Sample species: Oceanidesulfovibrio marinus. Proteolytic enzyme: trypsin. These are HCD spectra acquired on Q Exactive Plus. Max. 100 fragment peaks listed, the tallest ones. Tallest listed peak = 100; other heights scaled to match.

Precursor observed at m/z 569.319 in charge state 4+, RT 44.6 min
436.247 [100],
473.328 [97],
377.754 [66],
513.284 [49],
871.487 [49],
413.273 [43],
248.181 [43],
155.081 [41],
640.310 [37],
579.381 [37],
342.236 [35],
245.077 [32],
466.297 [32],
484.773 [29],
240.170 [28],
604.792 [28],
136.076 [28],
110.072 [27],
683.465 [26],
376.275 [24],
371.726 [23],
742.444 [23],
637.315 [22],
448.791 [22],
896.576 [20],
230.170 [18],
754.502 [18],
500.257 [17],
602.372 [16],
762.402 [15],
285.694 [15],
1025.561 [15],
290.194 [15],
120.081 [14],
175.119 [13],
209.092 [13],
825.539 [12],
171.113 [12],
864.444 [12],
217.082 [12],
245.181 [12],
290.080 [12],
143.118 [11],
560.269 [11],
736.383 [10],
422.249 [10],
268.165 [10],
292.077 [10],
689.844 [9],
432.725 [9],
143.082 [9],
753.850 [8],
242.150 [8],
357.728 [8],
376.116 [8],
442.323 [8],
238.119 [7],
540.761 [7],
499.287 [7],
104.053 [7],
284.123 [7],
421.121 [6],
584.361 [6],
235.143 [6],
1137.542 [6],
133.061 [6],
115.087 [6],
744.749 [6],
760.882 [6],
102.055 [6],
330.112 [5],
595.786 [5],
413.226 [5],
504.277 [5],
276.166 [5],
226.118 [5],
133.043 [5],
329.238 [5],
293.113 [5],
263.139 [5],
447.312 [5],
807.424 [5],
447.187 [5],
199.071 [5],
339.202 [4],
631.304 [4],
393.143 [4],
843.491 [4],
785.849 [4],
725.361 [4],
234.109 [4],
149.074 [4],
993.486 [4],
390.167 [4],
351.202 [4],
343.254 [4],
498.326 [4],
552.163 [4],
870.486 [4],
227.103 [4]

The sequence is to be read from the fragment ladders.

From precursor m/z 569.319 and charge 4+, the neutral mass comes to 2273.247 Da.

Take water plus a proton (19.018) as the start and read the y series from the C-terminus:
y1 175.119: +156.101 = R
y2 276.166: +101.047 = T
y3 413.226: +137.060 = H
y4 500.257: +87.031 = S
y5 637.315: +137.058 = H
y6 736.383: +99.068 = V
y7 807.424: +71.041 = A
y8 864.444: +57.020 = G
y9 993.486: +129.042 = E
y11 1137.542: +144.056 = tentatively G + S, order unknown
Gap between the last y ion and the whole peptide (MH+): 1136.71 = a gap (residues unknown)

From the N-terminus, the b series, with one proton (1.007) as its origin:
b1 343.254: +342.247 = L/I with the terminal +229.16
b2 442.323: +99.069 = V
b4 683.465: +241.142 = tentatively L/I + Q, order unknown
b5 754.502: +71.037 = A
b6 825.539: +71.037 = A
b7 896.576: +71.037 = A

The complement of y 1137.542 lies 241.14 from b 896.576: tentatively L/I + Q, order unknown

The steps fix (+229.16)-LV[241.142]AAA[241.14][144.056]EGAVHSHTR, where a mass stands for residues that they leave open. Each L may be isoleucine.

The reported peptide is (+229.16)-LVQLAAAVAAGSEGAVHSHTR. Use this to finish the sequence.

241.142: QL, 241.143 by calculation
241.14: VAA, 241.143 by calculation
144.056: GS, 144.053 by calculation
Whole peptide: calculated 2273.244 Da, measured 2273.247.

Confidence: very strong
Fragment ions:
ion	m/z
imm E	102.055
imm H	110.072
y1	175.119
tag ion	230.170
int. AAV	242.150
y2	276.166
b1	343.254
y3	413.226
y8^2	432.725
b2	442.323
y4	500.257
y10^2	540.761
y11-H2O^2	560.269
y12-H2O^2	595.786
y12^2	604.792
y13-H2O^2	631.304
y5	637.315
y13^2	640.310
b4	683.465
y14^2	689.844
y15^2	725.361
y6	736.383
b5	754.502
y16^2	760.882
y7	807.424
b6	825.539
y8	864.444
b7	896.576
y9	993.486
y11	1137.542